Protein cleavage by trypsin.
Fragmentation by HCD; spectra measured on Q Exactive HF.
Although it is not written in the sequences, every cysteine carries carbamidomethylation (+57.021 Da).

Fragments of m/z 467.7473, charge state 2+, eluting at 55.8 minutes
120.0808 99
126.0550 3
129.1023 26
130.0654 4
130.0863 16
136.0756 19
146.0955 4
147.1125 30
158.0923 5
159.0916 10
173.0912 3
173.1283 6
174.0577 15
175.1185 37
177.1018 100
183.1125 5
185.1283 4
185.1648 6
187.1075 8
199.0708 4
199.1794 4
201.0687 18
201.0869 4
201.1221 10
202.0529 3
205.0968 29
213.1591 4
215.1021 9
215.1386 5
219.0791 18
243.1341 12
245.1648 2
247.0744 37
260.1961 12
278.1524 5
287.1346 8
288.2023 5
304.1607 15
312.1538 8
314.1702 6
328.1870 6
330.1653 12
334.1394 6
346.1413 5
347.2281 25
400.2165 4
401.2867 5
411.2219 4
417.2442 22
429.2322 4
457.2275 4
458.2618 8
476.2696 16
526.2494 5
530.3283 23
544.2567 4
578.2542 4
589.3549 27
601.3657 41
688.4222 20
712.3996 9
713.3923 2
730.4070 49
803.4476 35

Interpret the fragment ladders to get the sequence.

Neutral precursor mass: 933.480 Da, from m/z 467.7473 at charge 2+.

Start at 19.018 (water plus a proton) and follow the y series from the C-terminus:
y1 147.1125: +128.0947 = K
y2 260.1961: +113.0836 = L/I
y3 347.2281: +87.0320 = S
y4 476.2696: +129.0415 = E
y5 589.3549: +113.0853 = L/I
y6 688.4222: +99.0673 = V
y7 803.4476: +115.0254 = D
Difference between MH+ and the last y ion: 131.04 = M

From the N-terminus, the b series, with one proton (1.007) as its origin:
b2 247.0744: +246.0671 = a gap that may be D + M (this step gives no order)
b3 346.1413: +99.0669 = V

Match: MDVLESLK, calculated mass 933.484 Da. Telling L from I takes more than these masses.

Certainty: almost certain
What each peak is:
y(1)-H2O: 129.1023
y(1)-NH3: 130.0863
y(1): 147.1125
a(2): 219.0791
b(2): 247.0744
y(2): 260.1961
int(LES-H2O): 312.1538
int(DVL): 328.1870
int(LES): 330.1653
b(3): 346.1413
y(3): 347.2281
int(VLES): 429.2322
int(DVLE): 457.2275
y(4)-H2O: 458.2618
y(4): 476.2696
y(5): 589.3549
y(6): 688.4222
y(7): 803.4476